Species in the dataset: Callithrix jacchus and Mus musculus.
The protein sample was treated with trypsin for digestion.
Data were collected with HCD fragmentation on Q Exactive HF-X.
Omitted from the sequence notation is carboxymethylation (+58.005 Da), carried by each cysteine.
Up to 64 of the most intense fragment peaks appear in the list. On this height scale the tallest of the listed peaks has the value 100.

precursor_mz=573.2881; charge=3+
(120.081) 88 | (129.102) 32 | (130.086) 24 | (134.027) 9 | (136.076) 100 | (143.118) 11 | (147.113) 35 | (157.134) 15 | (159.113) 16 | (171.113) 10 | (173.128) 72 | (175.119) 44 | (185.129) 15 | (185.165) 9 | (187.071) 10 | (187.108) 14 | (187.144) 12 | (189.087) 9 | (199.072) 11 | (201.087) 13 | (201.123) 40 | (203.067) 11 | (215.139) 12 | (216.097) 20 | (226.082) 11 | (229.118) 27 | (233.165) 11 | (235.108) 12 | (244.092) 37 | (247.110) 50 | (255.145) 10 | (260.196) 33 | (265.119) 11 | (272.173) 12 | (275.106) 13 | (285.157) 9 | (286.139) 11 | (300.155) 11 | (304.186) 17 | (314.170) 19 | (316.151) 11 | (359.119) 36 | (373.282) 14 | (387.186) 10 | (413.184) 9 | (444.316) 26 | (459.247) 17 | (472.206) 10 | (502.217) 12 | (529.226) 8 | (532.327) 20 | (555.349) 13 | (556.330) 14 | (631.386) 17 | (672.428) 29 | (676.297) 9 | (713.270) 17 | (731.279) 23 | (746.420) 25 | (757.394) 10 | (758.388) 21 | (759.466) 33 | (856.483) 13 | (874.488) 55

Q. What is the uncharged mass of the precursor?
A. Evaluating 3 × (m/z − 1.00728) gives 1716.842 Da.

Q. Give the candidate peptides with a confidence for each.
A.
#1 NEDLGDSLDSVEALLK - high, 99%

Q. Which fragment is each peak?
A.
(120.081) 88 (?) | (129.102) 32 (y1-H2O) | (130.086) 24 (y1-NH3) | (134.027) 9 (?) | (136.076) 100 (?) | (143.118) 11 (?) | (147.113) 35 (y1) | (157.134) 15 (?) | (159.113) 16 (?) | (171.113) 10 (?) | (173.128) 72 (?) | (175.119) 44 (?) | (185.129) 15 (?) | (185.165) 9 (?) | (187.071) 10 (?) | (187.108) 14 (?) | (187.144) 12 (y3²⁺) | (189.087) 9 (?) | (199.072) 11 (?) | (201.087) 13 (?) | (201.123) 40 (?) | (203.067) 11 (?) | (215.139) 12 (?) | (216.097) 20 (a2) | (226.082) 11 (b2-H2O) | (229.118) 27 (?) | (233.165) 11 (?) | (235.108) 12 (?) | (244.092) 37 (b2) | (247.110) 50 (?) | (255.145) 10 (?) | (260.196) 33 (y2) | (265.119) 11 (?) | (272.173) 12 (?) | (275.106) 13 (?) | (285.157) 9 (?) | (286.139) 11 (int. DLG) | (300.155) 11 (int. VEA) | (304.186) 17 (?) | (314.170) 19 (int. EAL) | (316.151) 11 (int. DSL) | (359.119) 36 (b3) | (373.282) 14 (y3) | (387.186) 10 (int. SVEA) | (413.184) 9 (?) | (444.316) 26 (y4) | (459.247) 17 (?) | (472.206) 10 (b4) | (502.217) 12 (?) | (529.226) 8 (b5) | (532.327) 20 (?) | (555.349) 13 (y5-H2O) | (556.330) 14 (y5-NH3) | (631.386) 17 (?) | (672.428) 29 (y6) | (676.297) 9 (?) | (713.270) 17 (b7-H2O) | (731.279) 23 (b7) | (746.420) 25 (?) | (757.394) 10 (?) | (758.388) 21 (?) | (759.466) 33 (y7) | (856.483) 13 (y8-H2O) | (874.488) 55 (y8)